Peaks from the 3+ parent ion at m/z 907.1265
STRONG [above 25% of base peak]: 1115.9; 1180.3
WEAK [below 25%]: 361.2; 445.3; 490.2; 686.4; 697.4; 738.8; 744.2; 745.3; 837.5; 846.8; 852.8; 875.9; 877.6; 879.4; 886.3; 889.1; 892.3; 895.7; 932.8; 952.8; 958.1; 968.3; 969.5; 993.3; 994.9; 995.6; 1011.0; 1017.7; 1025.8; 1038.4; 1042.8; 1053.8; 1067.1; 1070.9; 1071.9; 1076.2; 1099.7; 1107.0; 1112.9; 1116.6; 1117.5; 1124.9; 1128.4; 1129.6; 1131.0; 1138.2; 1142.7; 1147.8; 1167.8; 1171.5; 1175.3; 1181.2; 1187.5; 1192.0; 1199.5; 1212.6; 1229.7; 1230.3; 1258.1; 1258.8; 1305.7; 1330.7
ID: (cam)-FGVEPVVAINAFIHDTDAEVEYVK - 85%
Modifications: carbamidomethylation on the N-terminus; Calculated monoisotopic mass: 2718.3541 Da; Precursor mass error: +1.3 ppm; Share of listed intensity explained: 62%; Bond coverage: 8 of 23; Source protein: Formate--tetrahydrofolate ligase (fhs, A6QHR5); Location: 370-393; Protein's organism: Staphylococcus aureus; Observed mass: 2718.358 Da
Fragment matches:
b(3) 361.2
b(4) 490.2
y(20)^3 744.2
y(7) 837.5
y(17)^2 968.3
y(18)^2 1017.7
y(19)^2 1067.1
y(20)^2 1115.9
y(21)-H2O^2 or y(21)-NH3^2 1171.5
y(21)^2 1180.3
y(22)^2 1229.7
y(23)^2 1258.1

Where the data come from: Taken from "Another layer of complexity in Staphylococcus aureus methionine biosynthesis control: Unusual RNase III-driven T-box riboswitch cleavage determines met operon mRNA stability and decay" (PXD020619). Species of origin: Staphylococcus aureus subsp. aureus str. Newman. The proteins had been digested by trypsin. Frag. method: CID. Expect fragment mass errors of up to 0.5 m/z.